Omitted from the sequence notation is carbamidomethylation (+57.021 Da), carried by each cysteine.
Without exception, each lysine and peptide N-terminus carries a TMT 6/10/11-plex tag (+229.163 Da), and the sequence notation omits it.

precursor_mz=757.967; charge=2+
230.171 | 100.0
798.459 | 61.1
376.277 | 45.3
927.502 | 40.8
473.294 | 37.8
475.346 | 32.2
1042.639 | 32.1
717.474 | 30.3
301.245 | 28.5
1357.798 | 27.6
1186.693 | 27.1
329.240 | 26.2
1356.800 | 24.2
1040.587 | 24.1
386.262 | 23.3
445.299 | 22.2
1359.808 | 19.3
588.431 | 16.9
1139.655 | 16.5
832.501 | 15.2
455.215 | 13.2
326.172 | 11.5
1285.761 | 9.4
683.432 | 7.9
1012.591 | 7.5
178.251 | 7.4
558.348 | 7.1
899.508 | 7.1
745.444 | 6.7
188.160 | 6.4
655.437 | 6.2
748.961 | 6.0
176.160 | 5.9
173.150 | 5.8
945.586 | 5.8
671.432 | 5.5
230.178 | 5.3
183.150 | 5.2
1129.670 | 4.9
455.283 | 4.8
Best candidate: VGSPLDEIVK 0.99
PTMs: only the fixed ones | Theoretical neutral mass: 1513.9121 Da | Bonds covered: 9 of 9 | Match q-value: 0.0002 | From protein: Metal dependent phosphohydrolase (Dhaf_2464, B8FU78)
Assigned peaks: 230.17: cleaved tag, 301.25: a1, 326.17: int. PLD, 329.24: b1, 376.28: y1, 386.26: b2, 445.30: a3, 455.22: int. PLDE, 455.28: b3-H2O, 473.29: b3, 475.35: y2, 588.43: y3, 655.44: a5, 683.43: b5, 717.47: y4, 748.96: precursor-H2O^2+, 798.46: b6, 832.50: y5, 899.51: a7, 927.50: b7, 945.59: y6, 1012.59: a8, 1040.59: b8, 1042.64: y7, 1129.67: y8, 1139.66: b9, 1186.69: y9

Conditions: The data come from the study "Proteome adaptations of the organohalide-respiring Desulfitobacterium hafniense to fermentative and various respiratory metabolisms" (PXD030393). organism=Desulfitobacterium hafniense DCB-2. Conditions of this sample: strain: DCB-2; material: cells; extract: OFF-Gel peptide fraction; fraction: 02. Cleavage enzyme: trypsin. Instrument: Orbitrap Fusion Lumos; fragmentation: HCD.